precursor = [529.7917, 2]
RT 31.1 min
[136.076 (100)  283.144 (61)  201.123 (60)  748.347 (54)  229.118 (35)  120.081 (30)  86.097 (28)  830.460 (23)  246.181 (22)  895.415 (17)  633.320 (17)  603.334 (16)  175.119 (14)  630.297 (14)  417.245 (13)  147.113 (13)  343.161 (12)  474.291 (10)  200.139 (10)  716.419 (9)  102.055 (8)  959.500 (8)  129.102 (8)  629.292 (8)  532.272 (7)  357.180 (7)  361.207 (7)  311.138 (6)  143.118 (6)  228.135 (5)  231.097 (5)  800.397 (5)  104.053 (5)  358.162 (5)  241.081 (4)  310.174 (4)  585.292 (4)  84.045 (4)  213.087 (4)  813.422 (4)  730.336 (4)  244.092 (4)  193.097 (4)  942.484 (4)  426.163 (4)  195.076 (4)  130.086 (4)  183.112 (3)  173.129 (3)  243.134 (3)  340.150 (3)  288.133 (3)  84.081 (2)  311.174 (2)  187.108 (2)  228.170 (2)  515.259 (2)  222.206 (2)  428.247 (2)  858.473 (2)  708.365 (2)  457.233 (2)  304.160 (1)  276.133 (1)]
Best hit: VENIELDVK
Confidence: 0.99
Modified residues: none; Calculated mass: 1057.5655 Da; Share of listed intensity explained: 39%; Cleavages seen: 8 of 8; From protein: Trifunctional purine biosynthetic protein adenosine-3 (PSYICH_LOCUS6474, A0A9P0CQ12); Residues: 45-53; Protein's organism: Psylliodes chrysocephalus; Precursor neutral mass: 1057.569 Da
Annotated peaks:
[136.076 (100)[?]  283.144 (61)[?]  201.123 (60)[a2]  748.347 (54)[?]  229.118 (35)[b2]  120.081 (30)[?]  86.097 (28)[imm. L/I]  830.460 (23)[y7]  246.181 (22)[y2]  895.415 (17)[?]  633.320 (17)[?]  603.334 (16)[y5]  175.119 (14)[?]  630.297 (14)[?]  417.245 (13)[?]  147.113 (13)[y1]  343.161 (12)[b3]  474.291 (10)[y4]  200.139 (10)[?]  716.419 (9)[y6]  102.055 (8)[imm. E]  959.500 (8)[y8]  129.102 (8)[y1-H2O]  629.292 (8)[?]  532.272 (7)[?]  357.180 (7)[?]  361.207 (7)[y3]  311.138 (6)[?]  143.118 (6)[?]  228.135 (5)[?]  231.097 (5)[?]  800.397 (5)[?]  104.053 (5)[?]  358.162 (5)[internal ELD]  241.081 (4)[?]  310.174 (4)[?]  585.292 (4)[b5]  84.045 (4)[imm. E-H2O]  213.087 (4)[?]  813.422 (4)[?]  730.336 (4)[?]  244.092 (4)[?]  193.097 (4)[?]  942.484 (4)[y8-NH3]  426.163 (4)[?]  195.076 (4)[?]  130.086 (4)[y1-NH3]  183.112 (3)[?]  173.129 (3)[?]  243.134 (3)[?]  340.150 (3)[internal ELD-H2O]  288.133 (3)[?]  84.081 (2)[imm. K-NH3]  311.174 (2)[?]  187.108 (2)[?]  228.170 (2)[y2-H2O]  515.259 (2)[?]  222.206 (2)[?]  428.247 (2)[?]  858.473 (2)[?]  708.365 (2)[?]  457.233 (2)[?]  304.160 (1)[?]  276.133 (1)[?]]
Apparently also in the isolation window: YFDTDLER, charge 2, m/z 529.74; its peaks: y1 175.119, y2 304.160, b2 311.138, y3 417.245, b3 426.163, y4 532.272, y5 633.320, y6 748.347, y7 895.415

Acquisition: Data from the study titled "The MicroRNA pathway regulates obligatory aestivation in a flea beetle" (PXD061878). The sample originates from Psylliodes chrysocephalus. Recorded for this sample: material: whole body, adult females (pool of 4). Digestion of the proteins employed trypsin. Run on Q Exactive, fragmented with HCD.